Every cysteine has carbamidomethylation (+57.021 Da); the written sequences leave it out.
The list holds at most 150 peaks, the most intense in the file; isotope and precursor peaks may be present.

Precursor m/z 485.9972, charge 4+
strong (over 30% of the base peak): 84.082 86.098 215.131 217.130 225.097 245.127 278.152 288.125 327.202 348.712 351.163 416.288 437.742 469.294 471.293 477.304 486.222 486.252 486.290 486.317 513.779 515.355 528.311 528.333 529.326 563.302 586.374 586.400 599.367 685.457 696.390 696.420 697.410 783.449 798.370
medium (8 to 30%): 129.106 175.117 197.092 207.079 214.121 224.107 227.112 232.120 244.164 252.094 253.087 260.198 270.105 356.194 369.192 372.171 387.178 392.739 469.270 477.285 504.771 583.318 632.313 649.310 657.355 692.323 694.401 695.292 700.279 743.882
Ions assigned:
ion	m/z
y2	244.164
y5	528.333
y6	599.367
y7	696.420
y7++	348.712
y8	783.449
y10++	513.779
y11++	563.302
b2	214.121
b3	327.202
y10-H2O++	504.771
b2-NH3	197.092
b8-H2O	798.370
int. NLEE	486.222
immonium K-NH3	84.082
immonium L/I	86.098
What it could be:
- VNLEESSGVENSPAGARPK [secure]
PTMs: none
Monoisotopic mass: 1939.9599 Da
Share of listed intensity explained: 30%
Backbone bonds with an ion: 9 of 18
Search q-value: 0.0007
Protein: Sec1 family domain-containing protein 1 (SCFD1, Q8WVM8)
Position in protein: 292-310
Taxon: Homo sapiens
Precursor neutral mass: 1939.960 Da

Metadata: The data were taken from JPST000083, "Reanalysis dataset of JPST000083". Sample species: Homo sapiens. iPSC protein digest analysed without prefractionation on a two-meter monolithic silica C18 capillary column coupled to a TripleTOF 5600; data searched with ProteinPilot, X!Tandem and Comet against UniProt/Swiss-Prot human. Experimental condition: strain: 414C2 induced pluripotent stem cell line; material: cells. Enzyme: trypsin. Run on TripleTOF 5600.